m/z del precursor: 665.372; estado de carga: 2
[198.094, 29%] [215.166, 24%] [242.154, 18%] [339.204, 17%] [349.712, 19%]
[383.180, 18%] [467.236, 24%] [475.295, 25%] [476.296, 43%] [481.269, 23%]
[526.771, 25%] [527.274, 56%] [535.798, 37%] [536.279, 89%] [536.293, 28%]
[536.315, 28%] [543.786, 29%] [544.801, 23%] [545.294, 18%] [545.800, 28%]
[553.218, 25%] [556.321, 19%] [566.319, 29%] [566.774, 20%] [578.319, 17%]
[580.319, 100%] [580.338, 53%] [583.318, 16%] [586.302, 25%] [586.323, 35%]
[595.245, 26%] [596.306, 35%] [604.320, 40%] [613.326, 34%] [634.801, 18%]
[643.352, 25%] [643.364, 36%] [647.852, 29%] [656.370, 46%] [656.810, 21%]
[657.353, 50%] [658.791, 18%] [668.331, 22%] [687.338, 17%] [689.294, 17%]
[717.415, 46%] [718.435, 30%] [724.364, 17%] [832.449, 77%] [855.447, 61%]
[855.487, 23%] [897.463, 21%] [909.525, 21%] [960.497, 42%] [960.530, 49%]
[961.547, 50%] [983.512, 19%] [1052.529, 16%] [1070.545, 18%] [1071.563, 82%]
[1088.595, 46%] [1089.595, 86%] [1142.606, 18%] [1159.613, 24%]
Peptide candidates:
- (+57.02)-IAQKDIEQSIK (fairly confident)
Chemical formula: C57H100N16O20
Explained intensity: 47%
Bond coverage: 9 of 10
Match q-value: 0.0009
Matched peaks: b2 = 242.154; y4 = 475.295; b4-NH3 = 481.269; b9-H2O^2+ = 526.771; b9-NH3^2+ = 527.274; y9-H2O^2+ = 535.798; y9-NH3^2+ = 536.293; y9^2+ = 544.801; y10^2+ = 580.319; b10-H2O^2+ = 583.318; y5-H2O = 586.323; b5-NH3 = 596.306; y5 = 604.320; b5 = 613.326; precursor-H2O^2+ = 656.370; y6 = 717.415; y7 = 832.449; b7 = 855.447; y8 = 960.530; b8 = 983.512; b9-H2O = 1052.529; b9 = 1070.545; y9-NH3 = 1071.563; y9 = 1088.595; y10-NH3 = 1142.606; y10 = 1159.613

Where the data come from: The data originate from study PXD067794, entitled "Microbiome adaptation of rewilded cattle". The sample under study is from Bos taurus. Sample details: material: feces; setting: rewilded free-ranging herd, forest and coastal foraging; extract: microbial cell protein, in-gel tryptic digest. Proteins were subjected to digestion with trypsin. Acquisition instrument: timsTOF Pro.